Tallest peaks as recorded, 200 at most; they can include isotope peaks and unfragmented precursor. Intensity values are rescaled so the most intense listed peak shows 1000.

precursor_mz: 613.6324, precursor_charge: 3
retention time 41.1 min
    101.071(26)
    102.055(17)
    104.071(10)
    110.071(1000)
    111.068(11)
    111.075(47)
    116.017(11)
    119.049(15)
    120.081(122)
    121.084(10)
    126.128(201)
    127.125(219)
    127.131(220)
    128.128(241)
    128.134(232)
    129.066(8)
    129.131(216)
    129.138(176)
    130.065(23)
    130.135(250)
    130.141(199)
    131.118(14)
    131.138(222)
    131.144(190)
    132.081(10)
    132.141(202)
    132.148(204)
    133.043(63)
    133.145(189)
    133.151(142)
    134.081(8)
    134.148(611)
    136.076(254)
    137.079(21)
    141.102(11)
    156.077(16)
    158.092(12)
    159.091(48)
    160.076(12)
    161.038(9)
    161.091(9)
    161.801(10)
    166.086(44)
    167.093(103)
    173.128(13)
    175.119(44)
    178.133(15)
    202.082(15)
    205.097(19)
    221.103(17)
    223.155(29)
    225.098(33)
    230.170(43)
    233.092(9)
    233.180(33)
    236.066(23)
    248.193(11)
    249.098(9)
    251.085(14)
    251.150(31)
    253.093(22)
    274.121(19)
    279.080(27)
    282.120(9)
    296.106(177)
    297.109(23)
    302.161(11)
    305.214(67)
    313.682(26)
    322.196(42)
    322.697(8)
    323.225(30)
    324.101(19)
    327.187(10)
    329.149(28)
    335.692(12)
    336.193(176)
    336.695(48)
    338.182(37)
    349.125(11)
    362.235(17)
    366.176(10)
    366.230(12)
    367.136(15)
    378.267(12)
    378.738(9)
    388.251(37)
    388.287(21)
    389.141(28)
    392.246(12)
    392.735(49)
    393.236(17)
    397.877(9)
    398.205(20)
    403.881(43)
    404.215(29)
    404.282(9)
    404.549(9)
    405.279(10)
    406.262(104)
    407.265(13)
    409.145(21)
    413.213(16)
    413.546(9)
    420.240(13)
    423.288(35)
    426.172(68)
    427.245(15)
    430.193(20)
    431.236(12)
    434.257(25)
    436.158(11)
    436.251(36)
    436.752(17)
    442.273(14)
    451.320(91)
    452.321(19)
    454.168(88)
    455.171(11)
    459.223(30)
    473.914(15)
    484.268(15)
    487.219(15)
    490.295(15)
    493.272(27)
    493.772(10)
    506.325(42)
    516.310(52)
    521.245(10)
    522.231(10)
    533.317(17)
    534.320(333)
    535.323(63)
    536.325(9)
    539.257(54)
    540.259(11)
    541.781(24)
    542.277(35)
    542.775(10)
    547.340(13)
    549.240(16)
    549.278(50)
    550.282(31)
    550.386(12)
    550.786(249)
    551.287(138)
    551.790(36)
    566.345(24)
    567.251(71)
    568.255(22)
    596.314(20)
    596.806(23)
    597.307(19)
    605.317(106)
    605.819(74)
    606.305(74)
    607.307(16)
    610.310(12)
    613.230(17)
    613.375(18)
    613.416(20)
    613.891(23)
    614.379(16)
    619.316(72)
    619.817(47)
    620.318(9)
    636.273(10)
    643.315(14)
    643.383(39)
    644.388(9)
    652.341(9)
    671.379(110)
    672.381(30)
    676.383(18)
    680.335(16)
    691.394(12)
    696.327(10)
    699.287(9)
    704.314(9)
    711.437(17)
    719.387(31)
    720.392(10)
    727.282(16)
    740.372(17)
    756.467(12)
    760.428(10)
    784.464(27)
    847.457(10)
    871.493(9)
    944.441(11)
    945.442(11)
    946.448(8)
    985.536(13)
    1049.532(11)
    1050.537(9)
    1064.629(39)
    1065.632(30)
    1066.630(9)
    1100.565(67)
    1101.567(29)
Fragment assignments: immonium Q 101.071, immonium H 110.071, immonium H isotope 111.075, immonium F 120.081, immonium F isotope 121.084, tag reporter 126.128, tag reporter 127.125, tag reporter 127.131, tag reporter 128.128, tag reporter 128.134, tag reporter 129.131, tag reporter 129.138, tag reporter 130.135, tag reporter 130.141, tag reporter 131.138, tag reporter 131.144, tag reporter 132.141, tag reporter 132.148, immonium C(cam) 133.043, tag reporter 133.145, tag reporter 133.151, tag reporter 134.148, immonium Y 136.076, immonium Y isotope 137.079, y1 166.086, internal SN 202.082, internal HL-CO 223.155, internal DH-CO 225.098, internal HL 251.150, internal DH 253.093, internal IC(cam) 274.121, internal C(cam)Y-CO 296.106, internal C(cam)Y-CO isotope 297.109, tag ion 305.214, internal C(cam)Y 324.101, b3-H2O++ 327.187, y2 329.149, b3++ 336.193, b3++ isotope 336.695, internal HLS 338.182, internal DHI 366.176, internal NDH 367.136, a1 378.267, b4++ 392.735, b4++ isotope 393.236, b1 406.262, b1 isotope 407.265, b5-H2O++ 427.245, internal LSND 430.193, b5++ 436.251, b5++ isotope 436.752, internal SNDH 454.168, internal SNDH isotope 455.171, b6-H2O++ 484.268, b6++ 493.272, b6++ isotope 493.772, a2 506.325, b2-H2O 516.310, b2 534.320, b2 isotope 535.323, b2 2nd isotope 536.325, b7-H2O++ 541.781, b7-NH3++ 542.277, b7-NH3++ isotope 542.775, b7++ 550.786, b7++ isotope 551.287, b7++ 2nd isotope 551.790, b8-H2O++ 610.310, b8++ 619.316, b8++ isotope 619.817, b8++ 2nd isotope 620.318, a3 643.383, a3 isotope 644.388, b3 671.379, b3 isotope 672.381, a4 756.467, b4 784.464, b5 871.493, b6 985.536, b7 1100.565, b7 isotope 1101.567
Sequences that fit:
  (tmtpro)-TQHLSNDHIC(cam)YF 99%
Monoisotopic mass: 1837.8742 Da | Precursor error: +0.6 ppm | Share of listed intensity explained: 76% | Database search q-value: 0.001 | Observed mass: 1837.875 Da | Order not shown by the fragments: I9-C10

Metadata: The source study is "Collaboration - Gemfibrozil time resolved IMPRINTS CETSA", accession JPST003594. The biological source of the sample is Homo sapiens. Experimental condition: strain: PC3; fraction: 7. Digestion of the proteins employed trypsin. The spectra come from Q Exactive, and fragmentation was by HCD.